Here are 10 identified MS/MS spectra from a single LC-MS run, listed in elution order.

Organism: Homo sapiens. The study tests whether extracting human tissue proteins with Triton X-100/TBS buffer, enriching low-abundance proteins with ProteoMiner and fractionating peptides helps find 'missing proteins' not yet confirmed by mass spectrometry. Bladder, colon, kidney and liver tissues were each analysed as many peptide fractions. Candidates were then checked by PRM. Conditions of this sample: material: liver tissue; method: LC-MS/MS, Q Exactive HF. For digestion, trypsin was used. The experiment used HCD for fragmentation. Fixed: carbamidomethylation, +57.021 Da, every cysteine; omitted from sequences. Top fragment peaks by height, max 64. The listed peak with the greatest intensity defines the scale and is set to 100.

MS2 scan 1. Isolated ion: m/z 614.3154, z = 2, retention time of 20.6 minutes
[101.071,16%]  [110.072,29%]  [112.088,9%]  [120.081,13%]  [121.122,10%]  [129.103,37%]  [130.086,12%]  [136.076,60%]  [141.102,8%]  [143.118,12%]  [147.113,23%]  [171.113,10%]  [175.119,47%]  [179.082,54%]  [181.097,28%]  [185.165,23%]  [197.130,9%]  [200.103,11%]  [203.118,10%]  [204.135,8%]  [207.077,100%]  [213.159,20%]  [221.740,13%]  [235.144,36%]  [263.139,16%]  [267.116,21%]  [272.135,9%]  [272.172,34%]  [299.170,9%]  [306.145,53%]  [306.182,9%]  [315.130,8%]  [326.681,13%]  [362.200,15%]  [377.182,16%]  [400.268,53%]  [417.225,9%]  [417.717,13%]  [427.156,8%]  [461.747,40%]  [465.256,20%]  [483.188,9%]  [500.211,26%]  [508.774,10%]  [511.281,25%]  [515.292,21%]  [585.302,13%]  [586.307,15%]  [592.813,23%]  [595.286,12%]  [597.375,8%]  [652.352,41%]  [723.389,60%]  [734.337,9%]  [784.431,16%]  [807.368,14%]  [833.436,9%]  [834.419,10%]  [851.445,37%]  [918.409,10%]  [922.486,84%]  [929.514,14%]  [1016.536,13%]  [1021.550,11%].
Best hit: [+43.0058]-YVAQAHDKPR (prob. 0.99)
Explained intensity: 63%; Bonds covered: 9 of 9; Residues whose order the peaks leave open: none
Explained peaks:
m/z 101.071: imm. Q
m/z 110.072: imm. H
m/z 112.088: imm. R-NH3
m/z 136.076: imm. Y
m/z 143.118: int VA-CO
m/z 171.113: int VA
m/z 175.119: y1+
m/z 179.082: a1+
m/z 200.103: int AQ
m/z 207.077: b1+
m/z 272.172: y2+
m/z 299.170: int VAQ
m/z 306.145: b2+
m/z 326.681: y5++
m/z 362.200: y6++
m/z 377.182: b3+
m/z 400.268: y3+
m/z 417.225: y7-H2O++
m/z 417.717: y7-NH3++
m/z 461.747: y8++
m/z 511.281: y9++
m/z 515.292: y4+
m/z 652.352: y5+
m/z 723.389: y6+
m/z 833.436: y7-H2O+
m/z 834.419: y7-NH3+
m/z 851.445: y7+
m/z 922.486: y8+
m/z 1021.550: y9+

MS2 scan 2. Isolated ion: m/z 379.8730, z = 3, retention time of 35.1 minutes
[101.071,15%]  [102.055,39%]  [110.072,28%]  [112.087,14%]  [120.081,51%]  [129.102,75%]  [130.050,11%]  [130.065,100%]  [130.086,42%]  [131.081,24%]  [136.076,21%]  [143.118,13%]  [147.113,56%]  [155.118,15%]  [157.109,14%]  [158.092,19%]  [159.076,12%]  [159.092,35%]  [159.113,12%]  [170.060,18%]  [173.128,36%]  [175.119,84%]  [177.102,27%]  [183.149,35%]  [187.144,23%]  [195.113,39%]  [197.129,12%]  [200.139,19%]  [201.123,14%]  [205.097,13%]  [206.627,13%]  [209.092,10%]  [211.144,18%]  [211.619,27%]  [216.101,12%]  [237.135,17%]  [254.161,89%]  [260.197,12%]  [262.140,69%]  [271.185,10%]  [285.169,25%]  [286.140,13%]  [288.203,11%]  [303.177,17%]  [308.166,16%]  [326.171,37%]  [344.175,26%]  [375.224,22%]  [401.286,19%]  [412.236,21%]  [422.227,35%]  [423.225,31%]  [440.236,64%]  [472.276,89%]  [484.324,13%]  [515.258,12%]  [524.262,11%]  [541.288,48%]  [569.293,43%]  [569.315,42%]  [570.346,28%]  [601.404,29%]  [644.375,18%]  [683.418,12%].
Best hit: RPWEPPLDK (prob. 0.99)
Explained intensity: 41%; Bonds covered: 7 of 8; Residues whose order the peaks leave open: R1-P2
Explained peaks:
m/z 102.055: imm. E
m/z 112.087: imm. R-NH3
m/z 129.102: y1-H2O+
m/z 130.086: y1-NH3+
m/z 147.113: y1+
m/z 159.092: imm. W
m/z 211.619: b3-H2O++
m/z 237.135: b2-NH3+
m/z 254.161: b2+
m/z 262.140: y2+
m/z 285.169: y5++
m/z 326.171: int PLD
m/z 375.224: y3+
m/z 422.227: b3-H2O+
m/z 423.225: int PPLD
m/z 440.236: b3+
m/z 472.276: y4+

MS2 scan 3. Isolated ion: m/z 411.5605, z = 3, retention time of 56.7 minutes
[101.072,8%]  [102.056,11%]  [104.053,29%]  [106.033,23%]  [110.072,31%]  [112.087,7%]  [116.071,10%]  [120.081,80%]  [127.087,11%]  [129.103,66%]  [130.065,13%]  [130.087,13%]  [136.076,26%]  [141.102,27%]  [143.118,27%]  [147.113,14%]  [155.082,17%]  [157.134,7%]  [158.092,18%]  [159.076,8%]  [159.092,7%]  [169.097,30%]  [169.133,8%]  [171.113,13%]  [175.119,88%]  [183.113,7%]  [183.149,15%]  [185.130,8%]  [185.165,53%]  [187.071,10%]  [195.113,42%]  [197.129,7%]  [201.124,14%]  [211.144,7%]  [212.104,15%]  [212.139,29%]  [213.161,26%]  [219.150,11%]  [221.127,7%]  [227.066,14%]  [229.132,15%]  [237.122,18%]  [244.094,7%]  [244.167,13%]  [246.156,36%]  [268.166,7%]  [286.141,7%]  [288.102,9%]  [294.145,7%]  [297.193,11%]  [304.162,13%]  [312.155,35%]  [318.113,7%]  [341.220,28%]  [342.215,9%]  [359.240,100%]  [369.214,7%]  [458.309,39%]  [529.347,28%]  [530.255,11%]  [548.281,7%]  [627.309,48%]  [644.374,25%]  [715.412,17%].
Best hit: VLSSMADAVLAR (prob. 0.99)
Explained intensity: 38%; Bonds covered: 8 of 11; Residues whose order the peaks leave open: V1-L2, S3-M5
Explained peaks:
m/z 104.053: imm. M
m/z 112.087: imm. R-NH3
m/z 158.092: y1-NH3+
m/z 175.119: y1+
m/z 185.165: a2+
m/z 213.161: b2+
m/z 229.132: y2-NH3+
m/z 246.156: y2+
m/z 286.141: int DAV
m/z 318.113: int MAD
m/z 342.215: y3-NH3+
m/z 359.240: y3+
m/z 369.214: b4-H2O+
m/z 458.309: y4+
m/z 529.347: y5+
m/z 644.374: y6+
m/z 715.412: y7+

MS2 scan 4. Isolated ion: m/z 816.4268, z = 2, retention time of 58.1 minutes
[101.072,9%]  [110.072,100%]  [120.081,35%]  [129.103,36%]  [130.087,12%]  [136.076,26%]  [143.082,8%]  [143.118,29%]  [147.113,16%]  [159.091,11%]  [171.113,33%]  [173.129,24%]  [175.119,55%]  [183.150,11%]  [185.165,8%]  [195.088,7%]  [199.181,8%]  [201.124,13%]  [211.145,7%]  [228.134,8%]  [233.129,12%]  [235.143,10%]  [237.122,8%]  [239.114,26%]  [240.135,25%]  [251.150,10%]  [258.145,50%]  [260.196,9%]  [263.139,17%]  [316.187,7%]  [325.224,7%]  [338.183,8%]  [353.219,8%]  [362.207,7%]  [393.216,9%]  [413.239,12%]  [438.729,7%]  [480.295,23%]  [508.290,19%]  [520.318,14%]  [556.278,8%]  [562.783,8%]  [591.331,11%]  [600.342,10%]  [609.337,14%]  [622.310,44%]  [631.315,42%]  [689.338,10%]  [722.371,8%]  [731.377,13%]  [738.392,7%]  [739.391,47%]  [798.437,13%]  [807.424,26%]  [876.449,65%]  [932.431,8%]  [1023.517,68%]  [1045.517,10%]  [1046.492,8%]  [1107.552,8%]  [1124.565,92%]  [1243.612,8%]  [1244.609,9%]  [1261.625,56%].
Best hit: GLSIHTFHGNFFVR (prob. 0.99)
Explained intensity: 74%; Bonds covered: 8 of 13; Residues whose order the peaks leave open: G1-L2, G9-V13
Explained peaks:
m/z 110.072: imm. H
m/z 120.081: imm. F
m/z 143.118: a2+
m/z 171.113: b2+
m/z 173.129: int LS-CO
m/z 175.119: y1+
m/z 195.088: int HG
m/z 201.124: int LS
m/z 239.114: int HT
m/z 240.135: b3-H2O+
m/z 251.150: int IH
m/z 258.145: b3+
m/z 338.183: int SIH
m/z 353.219: b4-H2O+
m/z 438.729: y7++
m/z 480.295: a5+
m/z 508.290: b5+
m/z 562.783: y9++
m/z 591.331: b6-H2O+
m/z 609.337: b6+
m/z 622.310: y10-H2O++
m/z 631.315: y10++
m/z 731.377: y12++
m/z 738.392: b7-H2O+
m/z 739.391: y6+
m/z 807.424: precursor-H2O++
m/z 876.449: y7+
m/z 1023.517: y8+
m/z 1124.565: y9+
m/z 1243.612: y10-H2O+
m/z 1244.609: y10-NH3+
m/z 1261.625: y10+

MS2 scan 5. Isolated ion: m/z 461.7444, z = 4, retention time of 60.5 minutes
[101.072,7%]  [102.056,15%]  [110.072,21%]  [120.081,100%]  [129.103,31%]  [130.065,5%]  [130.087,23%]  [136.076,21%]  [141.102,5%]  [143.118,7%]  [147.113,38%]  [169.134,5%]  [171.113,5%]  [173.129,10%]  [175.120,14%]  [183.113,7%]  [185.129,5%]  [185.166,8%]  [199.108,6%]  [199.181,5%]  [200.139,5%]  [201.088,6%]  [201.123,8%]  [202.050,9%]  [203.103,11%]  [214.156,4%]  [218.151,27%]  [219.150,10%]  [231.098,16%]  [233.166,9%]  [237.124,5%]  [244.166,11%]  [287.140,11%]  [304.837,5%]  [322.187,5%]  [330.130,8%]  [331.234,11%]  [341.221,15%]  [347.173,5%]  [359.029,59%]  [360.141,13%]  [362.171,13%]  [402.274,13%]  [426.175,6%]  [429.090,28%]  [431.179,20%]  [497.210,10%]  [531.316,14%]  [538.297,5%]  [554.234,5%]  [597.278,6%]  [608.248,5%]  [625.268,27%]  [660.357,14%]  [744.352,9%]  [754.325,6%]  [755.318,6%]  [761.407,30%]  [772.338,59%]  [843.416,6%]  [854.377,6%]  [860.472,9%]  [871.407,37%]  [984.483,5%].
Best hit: NSSHAGAFVIVTEEAIAK (prob. 0.99)
Explained intensity: 67%; Bonds covered: 14 of 17; Residues whose order the peaks leave open: N1-H4
Explained peaks:
m/z 102.056: imm. E
m/z 110.072: imm. H
m/z 120.081: imm. F
m/z 129.103: y1-H2O+
m/z 130.087: y1-NH3+
m/z 147.113: y1+
m/z 185.129: int AI
m/z 200.139: y2-H2O+
m/z 201.088: int EA
m/z 201.123: y2-NH3+
m/z 203.103: int TE-CO
m/z 218.151: y2+
m/z 231.098: int TE
m/z 330.130: int EEA
m/z 331.234: y3+
m/z 347.173: int AGAF
m/z 360.141: int TEE
m/z 402.274: y4+
m/z 426.175: b4+
m/z 431.179: int TEEA
m/z 497.210: b5+
m/z 531.316: y5+
m/z 554.234: b6+
m/z 597.278: a7+
m/z 608.248: b7-NH3+
m/z 625.268: b7+
m/z 660.357: y6+
m/z 754.325: b8-H2O+
m/z 755.318: b8-NH3+
m/z 761.407: y7+
m/z 772.338: b8+
m/z 843.416: a9+
m/z 854.377: b9-NH3+
m/z 860.472: y8+
m/z 871.407: b9+
m/z 984.483: b10+

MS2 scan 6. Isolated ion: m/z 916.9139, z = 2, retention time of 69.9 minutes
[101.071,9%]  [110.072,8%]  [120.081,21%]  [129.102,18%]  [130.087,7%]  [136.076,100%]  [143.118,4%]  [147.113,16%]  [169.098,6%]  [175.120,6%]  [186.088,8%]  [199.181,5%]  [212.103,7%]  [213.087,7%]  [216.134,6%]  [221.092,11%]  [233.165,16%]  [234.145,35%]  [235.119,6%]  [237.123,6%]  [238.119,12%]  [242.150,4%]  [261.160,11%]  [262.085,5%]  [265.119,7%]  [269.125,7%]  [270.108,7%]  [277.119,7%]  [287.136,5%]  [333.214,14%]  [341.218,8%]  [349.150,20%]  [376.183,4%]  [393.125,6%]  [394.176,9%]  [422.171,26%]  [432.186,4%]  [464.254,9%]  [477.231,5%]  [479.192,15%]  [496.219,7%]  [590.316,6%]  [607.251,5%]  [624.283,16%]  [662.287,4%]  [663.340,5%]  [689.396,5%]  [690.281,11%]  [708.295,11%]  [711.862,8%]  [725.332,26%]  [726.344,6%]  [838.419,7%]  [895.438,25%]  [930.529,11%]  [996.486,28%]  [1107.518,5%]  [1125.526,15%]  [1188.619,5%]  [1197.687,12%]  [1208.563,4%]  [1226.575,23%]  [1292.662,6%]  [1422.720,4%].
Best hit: [+42.0106]-ESYGQTETGLTCMVSK (prob. 0.90)
Explained intensity: 57%; Bonds covered: 11 of 15; Residues whose order the peaks leave open: E1-Q5
Explained peaks:
m/z 101.071: imm. Q
m/z 129.102: y1-H2O+
m/z 130.087: y1-NH3+
m/z 136.076: imm. Y
m/z 147.113: y1+
m/z 186.088: int GQ
m/z 216.134: y2-H2O+
m/z 221.092: int YG
m/z 234.145: y2+
m/z 262.085: int TC
m/z 269.125: int GQT-H2O
m/z 287.136: int GQT
m/z 333.214: y3+
m/z 349.150: int YGQ
m/z 393.125: int TCM
m/z 464.254: y4+
m/z 624.283: y5+
m/z 725.332: y6+
m/z 838.419: y7+
m/z 895.438: y8+
m/z 996.486: y9+
m/z 1107.518: y10-H2O+
m/z 1125.526: y10+
m/z 1208.563: y11-H2O+
m/z 1226.575: y11+

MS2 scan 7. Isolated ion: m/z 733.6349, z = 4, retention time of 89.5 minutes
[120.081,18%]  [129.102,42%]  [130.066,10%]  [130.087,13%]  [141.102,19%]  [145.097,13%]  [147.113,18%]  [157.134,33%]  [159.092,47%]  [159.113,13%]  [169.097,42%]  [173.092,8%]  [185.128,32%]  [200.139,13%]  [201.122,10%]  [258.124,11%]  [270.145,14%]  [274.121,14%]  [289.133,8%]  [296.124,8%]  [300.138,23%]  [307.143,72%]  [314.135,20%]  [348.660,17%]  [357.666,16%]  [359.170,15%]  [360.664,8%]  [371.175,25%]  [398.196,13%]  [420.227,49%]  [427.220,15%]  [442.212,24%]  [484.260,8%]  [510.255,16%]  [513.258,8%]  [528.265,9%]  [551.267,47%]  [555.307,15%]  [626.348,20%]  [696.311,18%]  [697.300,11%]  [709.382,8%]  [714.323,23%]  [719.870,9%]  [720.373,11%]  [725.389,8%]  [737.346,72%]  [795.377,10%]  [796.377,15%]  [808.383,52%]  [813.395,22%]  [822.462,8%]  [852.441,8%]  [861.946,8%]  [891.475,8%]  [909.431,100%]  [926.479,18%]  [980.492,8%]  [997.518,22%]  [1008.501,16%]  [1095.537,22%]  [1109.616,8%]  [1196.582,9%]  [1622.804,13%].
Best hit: IAPAMAAGNTVIAKPSELTSVTAWMLCK (prob. 0.99)
Explained intensity: 73%; Bonds covered: 14 of 27; Residues whose order the peaks leave open: I1-A2, P3-M5, A6-V11, I12-K14, P15-L18
Explained peaks:
m/z 129.102: y1-H2O+
m/z 130.087: y1-NH3+
m/z 141.102: int AP-CO
m/z 145.097: int TA-CO
m/z 147.113: y1+
m/z 157.134: a2+
m/z 159.092: imm. W
m/z 169.097: int AP
m/z 173.092: int TA
m/z 185.128: b2+
m/z 200.139: int AK
m/z 201.122: int TV
m/z 258.124: int AW
m/z 274.121: int LC
m/z 289.133: y2-H2O+
m/z 296.124: int PSE-H2O
m/z 300.138: int PAM
m/z 307.143: y2+
m/z 314.135: int PSE
m/z 359.170: int TAW
m/z 360.664: y5-NH3++
m/z 371.175: int APAM
m/z 420.227: y3+
m/z 427.220: int PSEL
m/z 442.212: int PAMAA
m/z 484.260: b5+
m/z 528.265: int PSELT
m/z 551.267: y4+
m/z 737.346: y5+
m/z 808.383: y6+
m/z 909.431: y7+
m/z 980.492: b11-NH3+
m/z 997.518: b11+
m/z 1008.501: y8+
m/z 1095.537: y9+
m/z 1196.582: y10+
m/z 1622.804: y14+

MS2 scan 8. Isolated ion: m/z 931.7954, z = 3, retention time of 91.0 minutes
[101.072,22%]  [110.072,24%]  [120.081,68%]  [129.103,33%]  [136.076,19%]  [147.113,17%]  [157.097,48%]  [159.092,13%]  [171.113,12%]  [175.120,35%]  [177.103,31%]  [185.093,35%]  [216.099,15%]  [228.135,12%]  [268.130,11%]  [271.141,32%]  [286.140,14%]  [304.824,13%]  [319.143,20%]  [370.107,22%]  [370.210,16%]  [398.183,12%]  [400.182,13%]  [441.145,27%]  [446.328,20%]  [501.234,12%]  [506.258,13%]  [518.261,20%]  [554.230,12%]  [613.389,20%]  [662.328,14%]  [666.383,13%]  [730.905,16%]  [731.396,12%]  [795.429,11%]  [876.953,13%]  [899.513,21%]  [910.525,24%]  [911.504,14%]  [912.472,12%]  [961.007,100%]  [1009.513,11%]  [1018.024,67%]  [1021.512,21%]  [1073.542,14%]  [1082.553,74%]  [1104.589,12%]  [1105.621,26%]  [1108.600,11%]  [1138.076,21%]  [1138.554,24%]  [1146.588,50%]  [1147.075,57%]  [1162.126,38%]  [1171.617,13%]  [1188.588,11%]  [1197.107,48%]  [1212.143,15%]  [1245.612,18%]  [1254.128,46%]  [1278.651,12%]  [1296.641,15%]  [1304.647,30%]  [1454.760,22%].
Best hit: SPTNTQENPAYEEYIRPLLQSWR with an M+1 precursor (prob. 0.90)
Explained intensity: 52%; Bonds covered: 14 of 22; Residues whose order the peaks leave open: S1-P2, Y14-R16, P17-W22
Explained peaks:
m/z 101.072: imm. Q
m/z 136.076: imm. Y
m/z 157.097: a2+
m/z 159.092: imm. W
m/z 175.120: y1+
m/z 185.093: b2+
m/z 216.099: int TN
m/z 268.130: b3-H2O+
m/z 286.140: b3+
m/z 400.182: b4+
m/z 501.234: b5+
m/z 666.383: y10++
m/z 730.905: y11++
m/z 795.429: y12++
m/z 876.953: y13++
m/z 899.513: y7+
m/z 912.472: y14++
m/z 961.007: y15++
m/z 1009.513: y16-NH3++
m/z 1018.024: y16++
m/z 1073.542: y17-H2O++
m/z 1082.553: y17++
m/z 1138.076: y18-NH3++
m/z 1146.588: y18++
m/z 1188.588: y19-NH3++
m/z 1197.107: y19++
m/z 1245.612: y20-NH3++
m/z 1254.128: y20++
m/z 1304.647: y21++

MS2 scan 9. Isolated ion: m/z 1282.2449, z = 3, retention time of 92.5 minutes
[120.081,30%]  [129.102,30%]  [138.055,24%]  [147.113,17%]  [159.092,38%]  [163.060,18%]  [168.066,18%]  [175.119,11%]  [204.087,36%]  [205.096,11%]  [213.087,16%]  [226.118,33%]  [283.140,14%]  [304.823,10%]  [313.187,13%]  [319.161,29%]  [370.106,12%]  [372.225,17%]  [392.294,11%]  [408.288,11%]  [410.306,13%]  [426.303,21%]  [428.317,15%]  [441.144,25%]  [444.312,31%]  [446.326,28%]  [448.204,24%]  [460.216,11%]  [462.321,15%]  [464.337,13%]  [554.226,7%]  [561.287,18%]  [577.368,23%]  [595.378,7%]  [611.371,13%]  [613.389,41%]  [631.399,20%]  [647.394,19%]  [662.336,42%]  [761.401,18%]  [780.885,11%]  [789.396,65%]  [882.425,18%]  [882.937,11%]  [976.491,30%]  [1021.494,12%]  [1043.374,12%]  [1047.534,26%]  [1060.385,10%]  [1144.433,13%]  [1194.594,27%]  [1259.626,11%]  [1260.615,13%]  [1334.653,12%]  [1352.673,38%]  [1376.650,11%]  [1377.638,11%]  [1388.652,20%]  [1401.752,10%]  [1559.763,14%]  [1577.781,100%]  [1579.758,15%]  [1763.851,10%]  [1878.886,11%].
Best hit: QAIDDDCNQTGQMTAGFLDWPQGTFASQVTLEGDK (prob. 0.90)
Explained intensity: 54%; Bonds covered: 15 of 34; Residues whose order the peaks leave open: Q1-I3, D4-Q9, T10-L18, P21-Q22, G23-T24, S27-Q28, G33-D34
Explained peaks:
m/z 120.081: imm. F
m/z 129.102: y1-H2O+
m/z 147.113: y1+
m/z 159.092: imm. W
m/z 205.096: int GF
m/z 226.118: int PQ
m/z 283.140: int PQG
m/z 313.187: b3+
m/z 319.161: y3+
m/z 448.204: y4+
m/z 561.287: y5+
m/z 662.336: y6+
m/z 761.401: y7+
m/z 780.885: y15-NH3++
m/z 789.396: y15++
m/z 882.425: y16++
m/z 976.491: y9+
m/z 1043.374: b9-NH3+
m/z 1047.534: y10+
m/z 1060.385: b9+
m/z 1144.433: b10-NH3+
m/z 1194.594: y11+
m/z 1334.653: y13-H2O+
m/z 1352.673: y13+
m/z 1559.763: y15-H2O+
m/z 1577.781: y15+
m/z 1763.851: y16+
m/z 1878.886: y17+

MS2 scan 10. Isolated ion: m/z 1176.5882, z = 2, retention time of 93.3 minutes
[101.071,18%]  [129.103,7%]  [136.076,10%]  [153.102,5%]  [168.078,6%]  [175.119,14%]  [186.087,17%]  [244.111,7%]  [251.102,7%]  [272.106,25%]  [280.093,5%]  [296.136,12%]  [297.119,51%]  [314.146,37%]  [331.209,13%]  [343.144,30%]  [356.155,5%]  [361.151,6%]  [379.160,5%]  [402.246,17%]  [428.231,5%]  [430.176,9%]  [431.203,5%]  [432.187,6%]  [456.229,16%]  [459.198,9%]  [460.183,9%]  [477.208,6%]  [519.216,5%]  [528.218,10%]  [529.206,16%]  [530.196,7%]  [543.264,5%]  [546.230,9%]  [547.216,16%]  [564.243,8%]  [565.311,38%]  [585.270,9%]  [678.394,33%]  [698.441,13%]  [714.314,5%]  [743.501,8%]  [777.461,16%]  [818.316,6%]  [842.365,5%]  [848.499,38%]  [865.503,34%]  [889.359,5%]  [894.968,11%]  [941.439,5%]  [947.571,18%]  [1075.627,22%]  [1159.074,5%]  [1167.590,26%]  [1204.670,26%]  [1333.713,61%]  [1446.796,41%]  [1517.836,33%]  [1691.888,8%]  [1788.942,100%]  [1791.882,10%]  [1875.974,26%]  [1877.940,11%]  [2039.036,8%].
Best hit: [+43.0058]-QGQYSPMAIEEQVAVIYAGVR (prob. 0.99)
Explained intensity: 42%; Bonds covered: 13 of 20; Residues whose order the peaks leave open: Q1-M7, G19-V20
Explained peaks:
m/z 101.071: imm. Q
m/z 136.076: imm. Y
m/z 175.119: y1+
m/z 331.209: y3+
m/z 361.151: int QYS-H2O
m/z 379.160: int QYS
m/z 402.246: y4+
m/z 565.311: y5+
m/z 678.394: y6+
m/z 777.461: y7+
m/z 818.316: b7-NH3+
m/z 848.499: y8+
m/z 889.359: b8-NH3+
m/z 947.571: y9+
m/z 1075.627: y10+
m/z 1167.590: precursor-H2O++
m/z 1204.670: y11+
m/z 1333.713: y12+
m/z 1446.796: y13+
m/z 1517.836: y14+